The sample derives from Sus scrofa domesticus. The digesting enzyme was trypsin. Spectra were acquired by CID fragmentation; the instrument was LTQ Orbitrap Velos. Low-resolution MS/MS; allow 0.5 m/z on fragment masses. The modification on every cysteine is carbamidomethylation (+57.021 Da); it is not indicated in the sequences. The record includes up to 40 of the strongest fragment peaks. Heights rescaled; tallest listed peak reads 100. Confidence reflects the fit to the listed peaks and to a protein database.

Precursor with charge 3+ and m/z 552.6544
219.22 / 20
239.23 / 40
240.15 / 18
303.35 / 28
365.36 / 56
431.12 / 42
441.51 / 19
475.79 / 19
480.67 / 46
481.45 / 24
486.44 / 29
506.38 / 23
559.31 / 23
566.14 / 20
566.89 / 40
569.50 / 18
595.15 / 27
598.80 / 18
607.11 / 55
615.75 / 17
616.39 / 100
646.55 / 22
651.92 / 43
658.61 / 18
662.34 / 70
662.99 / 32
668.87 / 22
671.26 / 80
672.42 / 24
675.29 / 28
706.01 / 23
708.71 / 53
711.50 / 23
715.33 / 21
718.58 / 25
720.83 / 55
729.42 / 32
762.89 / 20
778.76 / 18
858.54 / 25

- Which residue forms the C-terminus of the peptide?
  Arginine [R].

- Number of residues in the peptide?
  The peptide has 14 residues.

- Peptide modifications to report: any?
  Modifications to report: none.

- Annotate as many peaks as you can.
  303.35 is y2, 365.36 is y6++, 431.12 is y3, 480.67 is y12+++, 486.44 is y8++, 559.31 is y4, 607.11 is y10++, 616.39 is y5, 668.87 is b12-NH3++ or b12-H2O++, 671.26 is y11++, 711.50 is y6-H2O or y12-H2O++, 720.83 is y12++, 729.42 is y6, 858.54 is y7

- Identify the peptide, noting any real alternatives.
  TDVQKLLEIGQKQR
Certainty: 0.99
Competing matches: none

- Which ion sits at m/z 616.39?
  m/z 616.39 is y5: the last 5 residues (GQKQR), charge 1+.

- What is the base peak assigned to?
  At m/z 616.39: y5, corresponding to the last 5 residues (GQKQR), charge 1+.

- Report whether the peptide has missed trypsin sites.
  2 found, after K5 and K12.